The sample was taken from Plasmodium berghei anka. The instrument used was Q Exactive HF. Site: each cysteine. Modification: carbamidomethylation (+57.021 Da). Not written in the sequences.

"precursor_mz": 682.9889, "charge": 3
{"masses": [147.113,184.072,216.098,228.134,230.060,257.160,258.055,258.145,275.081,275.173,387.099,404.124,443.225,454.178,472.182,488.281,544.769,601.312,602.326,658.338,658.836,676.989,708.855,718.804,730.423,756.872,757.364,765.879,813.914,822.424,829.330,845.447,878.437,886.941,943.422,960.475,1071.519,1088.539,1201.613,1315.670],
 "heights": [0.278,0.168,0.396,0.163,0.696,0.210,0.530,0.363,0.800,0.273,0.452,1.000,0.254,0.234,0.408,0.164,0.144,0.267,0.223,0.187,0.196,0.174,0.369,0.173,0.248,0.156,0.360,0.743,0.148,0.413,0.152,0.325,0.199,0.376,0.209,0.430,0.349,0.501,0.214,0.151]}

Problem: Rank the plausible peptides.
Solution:
1. CNEINTNIQDDKNNVQK [0.99]

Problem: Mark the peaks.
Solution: 147.11 -> y1; 275.17 -> y2; 488.28 -> y4; 602.33 -> y5; 730.42 -> y6; 845.45 -> y7; 960.48 -> y8; 1088.54 -> y9; 544.77 -> y9++; 1201.61 -> y10; 601.31 -> y10++; 1315.67 -> y11; 658.34 -> y11++; 708.86 -> y12++; 765.88 -> y13++; 822.42 -> y14++; 886.94 -> y15++; 275.08 -> b2; 404.12 -> b3; 257.16 -> y2-H2O; 258.15 -> y2-NH3; 1071.52 -> y9-NH3; 756.87 -> y13-H2O++; 757.36 -> y13-NH3++; 813.91 -> y14-NH3++; 878.44 -> y15-NH3++; 258.06 -> b2-NH3; 387.10 -> b3-NH3; 829.33 -> b7-NH3; 676.99 -> precursor-H2O+++; 216.10 -> int(NT); 228.13 -> int(IN); 443.23 -> int(INTN); 658.84 -> y11++ M+1